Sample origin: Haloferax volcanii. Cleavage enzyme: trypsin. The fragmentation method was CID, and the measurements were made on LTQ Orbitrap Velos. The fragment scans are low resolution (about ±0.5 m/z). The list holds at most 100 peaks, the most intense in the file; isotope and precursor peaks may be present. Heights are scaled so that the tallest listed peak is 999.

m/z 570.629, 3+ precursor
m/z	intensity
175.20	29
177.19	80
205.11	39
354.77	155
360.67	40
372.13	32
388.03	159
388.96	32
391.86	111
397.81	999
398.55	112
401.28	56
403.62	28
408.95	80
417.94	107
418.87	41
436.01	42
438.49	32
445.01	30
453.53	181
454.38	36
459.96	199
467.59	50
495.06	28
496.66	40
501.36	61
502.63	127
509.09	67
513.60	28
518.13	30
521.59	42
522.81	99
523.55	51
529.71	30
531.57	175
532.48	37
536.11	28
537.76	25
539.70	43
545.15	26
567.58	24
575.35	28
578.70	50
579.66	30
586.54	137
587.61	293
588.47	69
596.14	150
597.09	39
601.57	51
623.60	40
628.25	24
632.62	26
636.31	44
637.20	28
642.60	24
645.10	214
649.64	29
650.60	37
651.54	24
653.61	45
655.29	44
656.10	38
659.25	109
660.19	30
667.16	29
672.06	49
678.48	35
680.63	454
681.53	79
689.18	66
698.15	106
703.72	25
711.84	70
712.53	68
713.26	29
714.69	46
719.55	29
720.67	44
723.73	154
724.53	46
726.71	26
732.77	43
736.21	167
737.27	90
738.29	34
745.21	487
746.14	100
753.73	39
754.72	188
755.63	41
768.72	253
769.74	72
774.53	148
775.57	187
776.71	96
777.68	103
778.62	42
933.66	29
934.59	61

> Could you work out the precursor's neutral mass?
Neutral mass = 3 × (m/z − 1.00728) = 1708.865 Da.

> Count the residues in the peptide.
Peptide length = 14 residues.

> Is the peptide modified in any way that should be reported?
Modifications to report: none.

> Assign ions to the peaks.
mz,ion
175.20,y1
401.28,y3
586.54,y5
453.53,y7++
531.57,y8++
354.77,y8+++
596.14,y9++
397.81,y9+++
459.96,y11+++
205.11,b2
768.72,b13++
177.19,a2

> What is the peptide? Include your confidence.
  GFEADERYRGQLLR, 0.99

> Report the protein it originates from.
CBS domain-containing protein (FQA18_03875, A0A558GDP7), residues 362 to 375; the same sequence is also encoded elsewhere (other genes: 1).

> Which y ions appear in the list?
y1, y3, y5, y7, y8, y9 and y11.

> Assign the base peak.
That peak, m/z 397.81, is y9+++: the last 9 residues (ERYRGQLLR), charge 3+.

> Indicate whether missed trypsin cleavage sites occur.
Missed cleavages: 2; C-terminal to R7 and R9.